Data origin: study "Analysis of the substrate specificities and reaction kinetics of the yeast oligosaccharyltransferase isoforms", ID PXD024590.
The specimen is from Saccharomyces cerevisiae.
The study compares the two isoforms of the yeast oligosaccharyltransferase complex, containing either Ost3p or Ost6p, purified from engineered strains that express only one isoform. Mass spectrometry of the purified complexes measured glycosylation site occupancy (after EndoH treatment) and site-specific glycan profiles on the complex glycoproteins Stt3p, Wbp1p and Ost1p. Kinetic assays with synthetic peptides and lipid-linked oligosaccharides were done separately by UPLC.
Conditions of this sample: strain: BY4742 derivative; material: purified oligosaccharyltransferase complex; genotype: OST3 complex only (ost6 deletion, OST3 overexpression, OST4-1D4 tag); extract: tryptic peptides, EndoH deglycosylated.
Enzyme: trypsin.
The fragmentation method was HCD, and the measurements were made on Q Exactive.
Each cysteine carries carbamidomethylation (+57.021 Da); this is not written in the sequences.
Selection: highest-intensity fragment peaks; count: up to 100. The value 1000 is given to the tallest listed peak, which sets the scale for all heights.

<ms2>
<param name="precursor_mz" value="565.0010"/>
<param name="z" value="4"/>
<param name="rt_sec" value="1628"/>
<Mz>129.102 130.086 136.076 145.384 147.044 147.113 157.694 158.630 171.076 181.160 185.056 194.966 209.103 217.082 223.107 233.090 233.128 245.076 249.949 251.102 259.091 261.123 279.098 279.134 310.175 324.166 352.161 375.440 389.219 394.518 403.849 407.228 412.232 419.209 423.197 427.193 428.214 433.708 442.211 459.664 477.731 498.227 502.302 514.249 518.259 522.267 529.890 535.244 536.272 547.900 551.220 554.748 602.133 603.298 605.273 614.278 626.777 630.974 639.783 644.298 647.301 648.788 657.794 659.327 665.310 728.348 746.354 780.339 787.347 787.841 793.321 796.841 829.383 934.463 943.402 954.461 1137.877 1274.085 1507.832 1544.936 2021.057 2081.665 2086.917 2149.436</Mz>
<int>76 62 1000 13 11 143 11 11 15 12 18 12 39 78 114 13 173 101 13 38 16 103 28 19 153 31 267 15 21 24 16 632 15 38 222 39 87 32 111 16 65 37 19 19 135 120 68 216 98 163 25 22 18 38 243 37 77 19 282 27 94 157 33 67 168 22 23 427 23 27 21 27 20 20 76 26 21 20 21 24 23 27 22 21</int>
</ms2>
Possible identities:
  (fo)-SVHAVHSHADGTSYDEEPYK: fairly high, 85%
Mods: formylation on the N-terminus | Monoisotopic mass: 2255.9720 Da | Mass error: +1.3 ppm | Bonds covered: 16 of 19 | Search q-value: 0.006 | Taxon: Saccharomyces cerevisiae | Residues whose order the peaks leave open: S1-H3, G11-T12
Marked peaks: 129.102 y1-H2O, 130.086 y1-NH3, 136.076 Y immonium, 147.113 y1, 209.103 HA internal, 217.082 DE-CO internal, 223.107 SY-CO internal, 233.090 SY-H2O internal, 233.128 PY-CO internal, 245.076 DE internal, 251.102 SY internal, 259.091 EE internal, 261.123 PY internal, 279.098 YD internal, 310.175 y2, 324.166 a3, 352.161 b3, 389.219 y3-H2O, 407.228 y3, 423.197 b4, 442.211 b8^2, 477.731 b9^2, 518.259 y4-H2O, 522.267 b5, 535.244 b10^2, 536.272 y4, 554.748 b11-H2O^2, 605.273 b12-H2O^2, 614.278 b12^2, 647.301 y5-H2O, 648.788 b13-H2O^2, 657.794 b13^2, 659.327 b6, 665.310 y5, 728.348 b7-H2O, 746.354 b7, 780.339 y6, 787.841 b15-H2O^2, 796.841 b15^2, 943.402 y7, 954.461 b9